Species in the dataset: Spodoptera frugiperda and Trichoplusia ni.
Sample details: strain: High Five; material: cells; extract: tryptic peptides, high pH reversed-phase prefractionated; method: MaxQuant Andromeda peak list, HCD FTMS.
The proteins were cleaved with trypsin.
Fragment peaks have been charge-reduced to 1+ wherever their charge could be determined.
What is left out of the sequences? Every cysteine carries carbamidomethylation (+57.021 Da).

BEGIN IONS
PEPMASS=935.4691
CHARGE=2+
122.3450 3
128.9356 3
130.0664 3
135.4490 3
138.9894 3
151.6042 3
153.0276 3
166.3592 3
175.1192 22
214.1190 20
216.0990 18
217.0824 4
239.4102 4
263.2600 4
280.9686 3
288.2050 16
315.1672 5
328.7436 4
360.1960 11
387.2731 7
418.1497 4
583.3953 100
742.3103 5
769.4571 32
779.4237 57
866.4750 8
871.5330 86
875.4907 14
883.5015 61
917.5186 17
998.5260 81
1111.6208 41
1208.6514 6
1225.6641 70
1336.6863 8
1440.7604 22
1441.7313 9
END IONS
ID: VNTDSQNLDNGEPVVLR
Conf.: near certain, 99%
Chemical formula: C77H128N24O30
Calculated mass: 1868.9228 Da
Error: +0.4 ppm
Backbone bonds with an ion: 12 of 16
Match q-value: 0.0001
Source protein: Serine/threonine-protein kinase 10-like (LOC113505713, A0A7E5WVK8)
Position in protein: 871-887
Measured neutral mass: 1868.924 Da
Order not fixed by the main ion series: V1-N2, S5-Q6, G11-E12, P13-V14
Fragment assignments:
175.1192: y1
214.1190: b2
216.0990: internal NT
217.0824: internal TD
288.2050: y2
315.1672: b3
387.2731: y3
583.3953: y5
742.3103: b7-NH3
769.4571: y7
866.4750: y8-NH3
883.5015: y8
998.5260: y9
1111.6208: y10
1225.6641: y11
1336.6863: y12-NH3
1440.7604: y13